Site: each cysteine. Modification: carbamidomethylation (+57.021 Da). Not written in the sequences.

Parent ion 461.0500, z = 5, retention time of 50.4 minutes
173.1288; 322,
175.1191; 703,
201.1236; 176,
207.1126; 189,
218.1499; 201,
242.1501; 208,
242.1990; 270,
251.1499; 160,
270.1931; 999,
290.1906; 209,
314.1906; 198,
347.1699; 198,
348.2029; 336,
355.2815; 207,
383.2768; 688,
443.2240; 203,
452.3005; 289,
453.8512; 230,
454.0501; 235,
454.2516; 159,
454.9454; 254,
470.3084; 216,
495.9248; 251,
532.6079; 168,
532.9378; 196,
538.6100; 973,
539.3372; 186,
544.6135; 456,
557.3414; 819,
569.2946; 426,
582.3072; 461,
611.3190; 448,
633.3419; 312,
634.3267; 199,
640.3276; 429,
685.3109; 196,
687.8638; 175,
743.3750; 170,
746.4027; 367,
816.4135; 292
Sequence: RIISSIEQKEENKGGEDKLK
Assignment confidence: 0.90
Mods: none
Elemental formula: C97H169N29O35
Matched intensity: 51%
Cleavages seen: 7 of 19
Protein match: 14-3-3 protein epsilon (YWHAE, P62258)
Position in protein: 61-80
Precursor neutral mass: 2300.214 Da
Fragment assignments:
int(IS-CO): 173.13
int(IS): 201.12
a2: 242.20
b2: 270.19
a3: 355.28
b3: 383.28
b4-H2O: 452.30
b4: 470.31
y14^3: 544.61
b5: 557.34
y15^3: 582.31
y16^3: 611.32
y17^3: 640.33
y12^2: 687.86
y13-NH3^2: 743.38
y7: 746.40
y14^2: 816.41

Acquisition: Sample source (organism): Homo sapiens. Sample details: material: glioblastoma cell line cells. Ion dissociation was performed by HCD.